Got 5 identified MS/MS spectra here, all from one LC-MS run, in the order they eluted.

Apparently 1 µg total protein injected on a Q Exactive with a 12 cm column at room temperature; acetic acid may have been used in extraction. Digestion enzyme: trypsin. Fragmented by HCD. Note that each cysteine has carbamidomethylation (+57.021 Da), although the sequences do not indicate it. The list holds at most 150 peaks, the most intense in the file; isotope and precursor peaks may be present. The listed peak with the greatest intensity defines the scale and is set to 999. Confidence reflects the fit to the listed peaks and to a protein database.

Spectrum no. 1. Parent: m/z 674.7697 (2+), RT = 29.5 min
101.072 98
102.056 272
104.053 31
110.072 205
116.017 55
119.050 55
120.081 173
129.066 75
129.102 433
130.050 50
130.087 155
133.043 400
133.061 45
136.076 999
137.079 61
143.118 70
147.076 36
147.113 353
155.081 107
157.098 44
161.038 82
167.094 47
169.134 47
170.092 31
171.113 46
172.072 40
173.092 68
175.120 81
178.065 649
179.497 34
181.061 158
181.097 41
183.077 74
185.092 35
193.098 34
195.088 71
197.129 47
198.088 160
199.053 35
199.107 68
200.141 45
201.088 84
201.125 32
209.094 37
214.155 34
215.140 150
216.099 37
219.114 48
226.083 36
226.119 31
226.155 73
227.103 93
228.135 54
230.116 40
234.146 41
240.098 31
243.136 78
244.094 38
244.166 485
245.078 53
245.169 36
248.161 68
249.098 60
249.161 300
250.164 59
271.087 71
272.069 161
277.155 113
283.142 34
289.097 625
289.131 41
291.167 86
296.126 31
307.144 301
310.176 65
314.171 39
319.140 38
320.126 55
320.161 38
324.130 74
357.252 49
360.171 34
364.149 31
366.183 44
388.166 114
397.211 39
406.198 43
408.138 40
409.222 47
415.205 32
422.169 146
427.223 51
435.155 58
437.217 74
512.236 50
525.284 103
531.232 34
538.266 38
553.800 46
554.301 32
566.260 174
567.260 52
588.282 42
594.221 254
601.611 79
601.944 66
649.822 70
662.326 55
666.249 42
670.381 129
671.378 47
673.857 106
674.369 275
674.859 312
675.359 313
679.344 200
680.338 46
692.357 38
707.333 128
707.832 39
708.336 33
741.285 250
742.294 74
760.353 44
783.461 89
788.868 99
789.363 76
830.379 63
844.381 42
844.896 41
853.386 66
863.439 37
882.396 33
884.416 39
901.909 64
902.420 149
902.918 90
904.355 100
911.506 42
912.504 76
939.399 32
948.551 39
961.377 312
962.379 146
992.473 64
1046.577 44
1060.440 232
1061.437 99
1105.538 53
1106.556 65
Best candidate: CQVGYFGDDCK (0.99)
Mods: only the fixed ones; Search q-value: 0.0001
Annotation:
147.113  y1
307.144  y2
422.169  y3
594.221  y5
741.285  y6
904.355  y7
961.377  y8
1060.440  y9
289.097  b2
388.166  b3
129.102  y1-H2O
130.087  y1-NH3
289.131  y2-H2O
271.087  b2-H2O
272.069  b2-NH3
133.043  a1
360.171  a3
666.249  precursor-NH3^2
320.126  int. FGD
320.161  int. VGY
435.155  int. FGDD
101.072  imm(Q)
120.081  imm(F)
136.076  imm(Y)
137.079  imm(Y) iso1
742.294  y6 iso1
962.379  y8 iso1
1061.437  y9 iso1

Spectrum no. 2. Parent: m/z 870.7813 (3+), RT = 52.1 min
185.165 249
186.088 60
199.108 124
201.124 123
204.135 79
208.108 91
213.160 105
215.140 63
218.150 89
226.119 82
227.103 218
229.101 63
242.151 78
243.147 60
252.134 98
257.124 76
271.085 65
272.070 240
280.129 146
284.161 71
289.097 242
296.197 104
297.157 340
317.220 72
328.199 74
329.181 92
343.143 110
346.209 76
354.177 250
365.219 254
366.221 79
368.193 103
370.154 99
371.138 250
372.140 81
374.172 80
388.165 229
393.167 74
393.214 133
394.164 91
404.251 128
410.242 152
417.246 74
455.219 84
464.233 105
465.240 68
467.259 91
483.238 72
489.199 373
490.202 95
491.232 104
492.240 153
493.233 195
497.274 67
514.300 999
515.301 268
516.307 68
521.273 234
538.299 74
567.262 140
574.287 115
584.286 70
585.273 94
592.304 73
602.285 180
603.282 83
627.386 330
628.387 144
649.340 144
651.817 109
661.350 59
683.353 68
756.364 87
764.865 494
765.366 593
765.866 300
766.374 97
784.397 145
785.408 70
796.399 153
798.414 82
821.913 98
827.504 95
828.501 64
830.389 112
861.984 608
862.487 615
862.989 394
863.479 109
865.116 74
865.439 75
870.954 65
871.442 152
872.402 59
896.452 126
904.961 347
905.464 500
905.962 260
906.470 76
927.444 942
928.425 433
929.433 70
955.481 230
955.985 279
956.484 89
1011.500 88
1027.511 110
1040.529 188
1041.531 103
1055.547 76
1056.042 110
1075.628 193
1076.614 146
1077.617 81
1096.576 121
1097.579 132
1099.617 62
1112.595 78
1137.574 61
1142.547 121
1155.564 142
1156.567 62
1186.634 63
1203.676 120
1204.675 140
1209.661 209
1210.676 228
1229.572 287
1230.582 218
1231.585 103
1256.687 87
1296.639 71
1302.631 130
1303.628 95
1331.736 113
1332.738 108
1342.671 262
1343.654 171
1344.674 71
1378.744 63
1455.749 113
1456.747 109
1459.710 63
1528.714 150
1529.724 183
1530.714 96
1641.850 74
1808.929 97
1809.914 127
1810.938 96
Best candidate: QCVITVTPAGQILSDTQHQESLGK (0.99)
Mods: only the fixed ones; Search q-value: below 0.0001
Annotation:
204.135  y2
317.220  y3
404.251  y4
661.350  y6
798.414  y7
1142.547  y10
1229.572  y11
1342.671  y12
1455.749  y13
1808.929  y17
904.961  y17^2
955.481  y18^2
1055.547  y20^2
289.097  b2
388.165  b3
455.219  y8-NH3^2
896.452  y17-NH3^2
271.085  b2-H2O
272.070  b2-NH3
370.154  b3-H2O
371.138  b3-NH3
483.238  b4-H2O
584.286  b5-H2O
585.273  b5-NH3
683.353  b6-H2O
784.397  b7-H2O
1137.574  b11-H2O
865.116  precursor-NH3^3
257.124  int. AGQ
354.177  int. PAGQ
467.259  int. PAGQI
372.140  b3-NH3 iso1
905.464  y17^2 iso1
905.962  y17^2 iso2
906.470  y17^2 iso3
955.985  y18^2 iso1
956.484  y18^2 iso2
1056.042  y20^2 iso1
1230.582  y11 iso1
1231.585  y11 iso2
1456.747  y13 iso1
Likely also present: QPALQQFTTVLPAQAK (2+), giving y2 218.150, b2 226.119, b3 297.157, y3 346.209, b4 410.242, y4 417.246, y5 514.300, b5 538.299, y6 627.386, y8 827.504, y11 1203.676, y12 1331.736

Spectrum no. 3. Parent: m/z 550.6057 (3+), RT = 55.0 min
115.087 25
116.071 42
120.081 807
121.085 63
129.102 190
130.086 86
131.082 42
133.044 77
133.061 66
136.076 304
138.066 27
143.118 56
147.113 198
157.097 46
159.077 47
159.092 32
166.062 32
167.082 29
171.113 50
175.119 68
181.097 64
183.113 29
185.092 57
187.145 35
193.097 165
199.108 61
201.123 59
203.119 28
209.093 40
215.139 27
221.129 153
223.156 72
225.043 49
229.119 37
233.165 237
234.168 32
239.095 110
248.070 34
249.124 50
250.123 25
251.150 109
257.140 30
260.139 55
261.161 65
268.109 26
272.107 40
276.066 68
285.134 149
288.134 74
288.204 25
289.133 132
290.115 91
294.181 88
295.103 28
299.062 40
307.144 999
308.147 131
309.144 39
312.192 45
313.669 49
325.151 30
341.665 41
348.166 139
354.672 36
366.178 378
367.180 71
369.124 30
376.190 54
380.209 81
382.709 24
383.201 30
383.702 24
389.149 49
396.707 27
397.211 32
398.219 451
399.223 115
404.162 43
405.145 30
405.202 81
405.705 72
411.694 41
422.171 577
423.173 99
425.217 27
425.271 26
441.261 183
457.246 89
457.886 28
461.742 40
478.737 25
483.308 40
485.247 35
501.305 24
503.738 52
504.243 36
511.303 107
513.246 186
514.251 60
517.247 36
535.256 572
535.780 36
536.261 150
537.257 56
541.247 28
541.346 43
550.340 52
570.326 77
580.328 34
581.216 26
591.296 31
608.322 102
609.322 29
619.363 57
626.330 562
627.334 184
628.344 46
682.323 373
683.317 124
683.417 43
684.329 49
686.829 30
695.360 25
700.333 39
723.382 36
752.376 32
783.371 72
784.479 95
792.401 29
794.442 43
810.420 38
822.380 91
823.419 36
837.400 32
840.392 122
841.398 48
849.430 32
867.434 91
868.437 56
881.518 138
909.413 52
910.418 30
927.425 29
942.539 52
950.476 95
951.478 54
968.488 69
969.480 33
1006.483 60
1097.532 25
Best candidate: LFHLDPSGTFIDCK (0.99)
Mods: only the fixed ones; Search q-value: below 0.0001
Annotation:
147.113  y1
307.144  y2
422.171  y3
535.256  y4
682.323  y5
341.665  y5^2
783.371  y6
840.392  y7
927.425  y8
261.161  b2
398.219  b3
511.303  b4
626.330  b5
313.669  b5^2
723.382  b6
810.420  b7
867.434  b8
968.488  b9
129.102  y1-H2O
130.086  y1-NH3
289.133  y2-H2O
290.115  y2-NH3
404.162  y3-H2O
405.145  y3-NH3
517.247  y4-H2O
822.380  y7-H2O
411.694  y7-H2O^2
909.413  y8-H2O
503.738  y9-H2O^2
380.209  b3-H2O
608.322  b5-H2O
792.401  b7-H2O
396.707  b7-H2O^2
849.430  b8-H2O
425.217  b8-H2O^2
950.476  b9-H2O
233.165  a2
483.308  a4
131.082  int. GT-CO
157.097  int. PS-CO
159.077  int. GT
167.082  int. PS-H2O
185.092  int. PS
201.123  int. LD-CO
221.129  int. TF-CO
223.156  int. HL-CO
229.119  int. LD
248.070  int. DC-CO
249.124  int. TF
251.150  int. HL
257.140  int. FH-CO
276.066  int. DC
285.134  int. FH
366.178  int. HLD
376.190  int. FID
389.149  int. IDC
513.246  int. FHLD
120.081  imm(F)
133.044  imm(C(cam))
121.085  imm(F) iso1
234.168  a2 iso1
308.147  y2 iso1
367.180  int. HLD iso1
399.223  b3 iso1
423.173  y3 iso1
504.243  y9-H2O^2 iso1
514.251  int. FHLD iso1
536.261  y4 iso1
609.322  b5-H2O iso1
627.334  b5 iso1
841.398  y7 iso1
868.437  b8 iso1
910.418  y8-H2O iso1
951.478  b9-H2O iso1
Likely also present: GYPTILYFK (2+), giving y2 294.181, y3 457.246, y4 570.326, y5 683.417, y7 881.518

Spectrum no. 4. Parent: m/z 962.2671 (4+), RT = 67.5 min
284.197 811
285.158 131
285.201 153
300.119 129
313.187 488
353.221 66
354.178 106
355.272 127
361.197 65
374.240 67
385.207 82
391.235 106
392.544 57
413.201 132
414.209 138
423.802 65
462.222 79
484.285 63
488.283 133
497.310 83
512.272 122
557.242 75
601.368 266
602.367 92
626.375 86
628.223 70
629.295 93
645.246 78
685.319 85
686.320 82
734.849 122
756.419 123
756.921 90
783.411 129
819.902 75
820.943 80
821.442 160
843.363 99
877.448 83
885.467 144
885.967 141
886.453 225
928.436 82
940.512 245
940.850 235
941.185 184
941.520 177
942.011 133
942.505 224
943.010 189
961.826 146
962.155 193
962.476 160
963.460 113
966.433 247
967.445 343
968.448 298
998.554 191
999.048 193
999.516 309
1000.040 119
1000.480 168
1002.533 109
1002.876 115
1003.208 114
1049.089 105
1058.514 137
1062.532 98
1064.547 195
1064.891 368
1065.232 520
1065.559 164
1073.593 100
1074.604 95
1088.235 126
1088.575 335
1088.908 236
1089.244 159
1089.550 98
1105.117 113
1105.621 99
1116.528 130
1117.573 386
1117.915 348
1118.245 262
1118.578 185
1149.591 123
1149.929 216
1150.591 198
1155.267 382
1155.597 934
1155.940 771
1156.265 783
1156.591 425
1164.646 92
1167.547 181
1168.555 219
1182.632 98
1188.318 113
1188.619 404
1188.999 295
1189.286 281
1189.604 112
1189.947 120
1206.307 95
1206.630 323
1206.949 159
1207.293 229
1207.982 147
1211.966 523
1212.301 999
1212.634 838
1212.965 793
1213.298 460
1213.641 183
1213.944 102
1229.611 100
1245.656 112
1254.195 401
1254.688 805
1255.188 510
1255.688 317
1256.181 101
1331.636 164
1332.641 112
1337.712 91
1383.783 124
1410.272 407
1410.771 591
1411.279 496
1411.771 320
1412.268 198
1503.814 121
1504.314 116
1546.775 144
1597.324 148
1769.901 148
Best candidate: VIAVNSAGEGEPSKPSDLVLIEEQPGRPIFDINNLK (0.99)
Mods: none; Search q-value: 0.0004
Annotation:
374.240  y3
488.283  y4
601.368  y5
1073.593  y9
1383.783  y12
756.419  y13^2
820.943  y14^2
1769.901  y15
885.467  y15^2
998.554  y17^2
1254.195  y22^2
1410.272  y25^2
940.512  y25^3
1002.533  y27^3
1064.547  y29^3
1088.235  y30^3
1155.267  y32^3
1211.966  y34^3
284.197  b3
497.310  b5
819.902  b17^2
1245.656  y22-NH3^2
285.158  int. AVN
300.119  int. PSD
313.187  int. PSK
413.201  int. PSDL
512.272  int. PSDLV
285.201  b3 iso1
602.367  y5 iso1
756.921  y13^2 iso1
885.967  y15^2 iso1
940.850  y25^3 iso1
941.185  y25^3 iso2
941.520  y25^3 iso3
999.048  y17^2 iso1
1002.876  y27^3 iso1
1003.208  y27^3 iso2
1064.891  y29^3 iso1
1065.232  y29^3 iso2
1065.559  y29^3 iso3
1074.604  y9 iso1
1088.575  y30^3 iso1
1088.908  y30^3 iso2
1089.244  y30^3 iso3
1155.597  y32^3 iso1
1155.940  y32^3 iso2
1156.265  y32^3 iso3
1212.301  y34^3 iso1
1212.634  y34^3 iso2
1212.965  y34^3 iso3
1254.688  y22^2 iso1
1255.188  y22^2 iso2
1255.688  y22^2 iso3
1410.771  y25^2 iso1
1411.279  y25^2 iso2
1411.771  y25^2 iso3

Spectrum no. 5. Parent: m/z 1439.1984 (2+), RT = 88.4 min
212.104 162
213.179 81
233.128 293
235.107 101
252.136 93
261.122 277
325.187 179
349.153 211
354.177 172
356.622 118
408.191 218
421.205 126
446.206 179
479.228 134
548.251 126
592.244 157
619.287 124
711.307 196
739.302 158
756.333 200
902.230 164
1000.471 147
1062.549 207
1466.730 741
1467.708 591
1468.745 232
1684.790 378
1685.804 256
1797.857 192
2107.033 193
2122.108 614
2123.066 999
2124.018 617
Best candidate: AYNPYFPGGIISMPQQLFDEGIEYK (0.90)
Mods: none; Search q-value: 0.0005
Annotation:
1000.471  y8
1466.730  y12
1684.790  y14
1797.857  y15
235.107  b2
349.153  b3
446.206  b4
756.333  b6
421.205  y3-H2O
592.244  b5-NH3
739.302  b6-NH3
212.104  int. PGG
325.187  int. PGGI
354.177  int. PQQ
408.191  int. PYF
619.287  int. PYFPGG
1685.804  y14 iso1